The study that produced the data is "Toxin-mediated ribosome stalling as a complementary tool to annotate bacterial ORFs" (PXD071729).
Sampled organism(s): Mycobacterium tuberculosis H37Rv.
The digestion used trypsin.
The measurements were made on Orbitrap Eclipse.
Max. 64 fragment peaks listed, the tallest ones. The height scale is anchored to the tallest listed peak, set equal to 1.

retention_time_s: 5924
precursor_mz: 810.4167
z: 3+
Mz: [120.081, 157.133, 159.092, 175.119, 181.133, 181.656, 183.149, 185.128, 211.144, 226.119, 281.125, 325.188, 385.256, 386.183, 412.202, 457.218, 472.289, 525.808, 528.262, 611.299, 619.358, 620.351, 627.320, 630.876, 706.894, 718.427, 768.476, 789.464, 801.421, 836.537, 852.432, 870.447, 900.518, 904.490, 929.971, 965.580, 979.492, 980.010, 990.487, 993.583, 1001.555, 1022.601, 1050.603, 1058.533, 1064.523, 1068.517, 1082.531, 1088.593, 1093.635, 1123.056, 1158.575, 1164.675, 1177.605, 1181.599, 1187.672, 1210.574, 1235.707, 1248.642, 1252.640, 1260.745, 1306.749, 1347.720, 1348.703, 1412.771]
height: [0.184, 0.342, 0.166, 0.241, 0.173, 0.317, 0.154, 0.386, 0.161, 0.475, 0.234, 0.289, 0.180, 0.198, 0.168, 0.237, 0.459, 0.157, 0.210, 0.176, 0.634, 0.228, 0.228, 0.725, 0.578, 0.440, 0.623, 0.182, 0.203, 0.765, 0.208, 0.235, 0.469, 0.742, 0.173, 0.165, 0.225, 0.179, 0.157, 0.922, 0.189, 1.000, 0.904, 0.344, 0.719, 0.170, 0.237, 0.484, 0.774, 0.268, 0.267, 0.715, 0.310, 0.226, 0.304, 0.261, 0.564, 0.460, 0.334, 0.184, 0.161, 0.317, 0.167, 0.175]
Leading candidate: IAESAVMGSHVVALC[Carbamidomethyl]GEVFPVTR
Assignment confidence: 0.99
Modifications: carbamidomethylation on C15; Chemical formula: C106H173N29O32S2; Monoisotopic mass: 2428.2243 Da; Share of listed intensity explained: 32%; Cleavages seen: 13 of 22; Protein's organism: Mycobacterium tuberculosis; Precursor neutral mass: 2428.228 Da; Residues whose order the peaks leave open: S4-V6, M7-V11, G16-E17, P20-T22
Ion assignments: 175.119 (y1), 472.289 (y4), 619.358 (y5), 718.427 (y6), 904.490 (y8), 1064.523 (y9), 1177.605 (y10), 1248.642 (y11), 1347.720 (y12), 929.971 (y17²⁺), 1058.533 (y20²⁺), 1123.056 (y21²⁺), 1158.575 (y22²⁺), 185.128 (b2), 1082.531 (b11), 1181.599 (b12), 1252.640 (b13), 979.492 (b19²⁺), 157.133 (a2), 120.081 (immonium F)
Further peaks fit a co-eluting peptide: MLDPLGPGAPVLVAGGR, charge 2, m/z 810.45; its peaks: 627.320 (b6), 768.476 (y8), 852.432 (b9), 993.583 (y11), 1050.603 (y12), 1260.745 (y14)